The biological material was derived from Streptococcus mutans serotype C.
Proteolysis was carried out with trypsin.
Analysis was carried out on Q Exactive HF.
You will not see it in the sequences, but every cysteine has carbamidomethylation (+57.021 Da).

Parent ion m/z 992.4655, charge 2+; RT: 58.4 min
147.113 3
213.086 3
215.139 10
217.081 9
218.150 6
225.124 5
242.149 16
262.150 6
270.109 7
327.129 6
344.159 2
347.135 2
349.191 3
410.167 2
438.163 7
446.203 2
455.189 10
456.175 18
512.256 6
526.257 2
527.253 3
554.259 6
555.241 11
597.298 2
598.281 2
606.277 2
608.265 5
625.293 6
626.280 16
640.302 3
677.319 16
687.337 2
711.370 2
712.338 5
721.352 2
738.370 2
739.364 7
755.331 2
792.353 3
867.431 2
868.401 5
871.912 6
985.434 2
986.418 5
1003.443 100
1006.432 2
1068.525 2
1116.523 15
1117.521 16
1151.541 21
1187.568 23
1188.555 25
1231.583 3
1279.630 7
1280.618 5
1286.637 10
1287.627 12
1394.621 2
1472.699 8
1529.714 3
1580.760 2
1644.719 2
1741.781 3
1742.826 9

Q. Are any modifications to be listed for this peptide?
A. Yes, as follows: deamidation on Q7.

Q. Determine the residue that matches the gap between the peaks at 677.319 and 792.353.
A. The residue mass of aspartate (D) is 115.027, which matches the gap of 115.034.

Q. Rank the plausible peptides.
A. EIPDGGQ[Deamidated]VAIPNDATNESR - good, 95%

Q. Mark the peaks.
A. 213.09 [internal PD] | 215.14 [a2+] | 217.08 [internal ES] | 225.12 [b2-H2O+] | 262.15 [y2+] | 270.11 [internal PDG] | 327.13 [internal PND] | 555.24 [internal PDGGQ[Deamidated]V] | 606.28 [y5+] | 677.32 [y6+] | 792.35 [y7+] | 868.40 [b9+] | 985.43 [y9-H2O+] | 986.42 [y9-NH3+] | 1003.44 [y9+] | 1116.52 [y10+] | 1117.52 [y10+ isotope] | 1187.57 [y11+] | 1286.64 [y12+] | 1472.70 [y14+] | 1529.71 [y15+] | 1644.72 [y16+] | 1741.78 [y17+]

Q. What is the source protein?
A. Lipoprotein (IGS65_008920, A0AAX1K2N1), residues 132 to 150.

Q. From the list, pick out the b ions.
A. b9.